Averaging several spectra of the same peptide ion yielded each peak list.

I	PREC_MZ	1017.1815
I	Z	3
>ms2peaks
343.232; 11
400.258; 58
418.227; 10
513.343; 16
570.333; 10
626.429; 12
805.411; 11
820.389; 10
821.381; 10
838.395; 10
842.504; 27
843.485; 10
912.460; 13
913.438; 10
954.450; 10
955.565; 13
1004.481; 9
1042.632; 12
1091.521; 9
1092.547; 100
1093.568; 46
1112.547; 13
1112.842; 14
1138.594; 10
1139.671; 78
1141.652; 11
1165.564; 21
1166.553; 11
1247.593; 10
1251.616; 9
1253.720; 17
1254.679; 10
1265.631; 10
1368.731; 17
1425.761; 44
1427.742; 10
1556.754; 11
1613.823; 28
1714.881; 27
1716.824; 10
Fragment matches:
343.232,y3 +PVK
400.258,y4 +G
513.343,y5 +I
626.429,y6 +L
842.504,y8 +SE
955.565,y9 +L
1042.632,y10 +S
1139.671,y11 +P
570.333,y11^2
1253.720,y12 +N
1368.731,y13 +D
1425.761,y14 +G
1092.547,b11
1004.481,b10-NH3
1093.568,b11 isotope
Proposed peptide: FFNSVGGNVVAQVTGM(ox)GDNPSLSELIGPVK 0.90
Molecular formula: C134H213N35O44S
Calculated mass: 3048.5226 Da
Backbone bonds with an ion: 12 of 29
Source protein: ATP synthase gamma chain (atpG, P0ABA6)
Location: 125-154
Residues the ladder does not order: F1-A11, Q12-M16, S23-E24, P28-K30

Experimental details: Source species: Escherichia coli. Fragmentation type: HCD.